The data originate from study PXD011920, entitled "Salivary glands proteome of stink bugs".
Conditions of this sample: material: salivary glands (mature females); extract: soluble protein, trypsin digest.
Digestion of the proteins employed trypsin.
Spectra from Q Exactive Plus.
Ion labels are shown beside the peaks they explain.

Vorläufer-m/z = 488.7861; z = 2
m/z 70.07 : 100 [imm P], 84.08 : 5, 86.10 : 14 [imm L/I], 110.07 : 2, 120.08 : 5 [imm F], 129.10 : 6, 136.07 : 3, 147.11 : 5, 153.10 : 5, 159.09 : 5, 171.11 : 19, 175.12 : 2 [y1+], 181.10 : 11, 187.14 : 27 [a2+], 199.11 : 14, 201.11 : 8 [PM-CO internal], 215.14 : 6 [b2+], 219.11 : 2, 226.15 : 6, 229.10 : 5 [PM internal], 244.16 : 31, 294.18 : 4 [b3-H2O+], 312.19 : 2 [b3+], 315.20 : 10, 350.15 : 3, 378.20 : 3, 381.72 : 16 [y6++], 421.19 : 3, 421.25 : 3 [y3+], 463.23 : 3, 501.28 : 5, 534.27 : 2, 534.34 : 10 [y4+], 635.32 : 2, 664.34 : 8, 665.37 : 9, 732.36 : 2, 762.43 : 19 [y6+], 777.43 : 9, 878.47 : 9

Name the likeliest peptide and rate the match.
TIPMLFVR
Certainty: high, 95%

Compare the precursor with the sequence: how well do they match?
The calculated value is m/z 488.7861, and the resulting error is +0.1 ppm.

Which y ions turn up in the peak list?
y1, y3, y4 and y6.

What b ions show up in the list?
b2 and b3.

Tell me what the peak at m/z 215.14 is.
m/z 215.14 is due to b2+, that is, the first 2 residues (TI), charge 1+.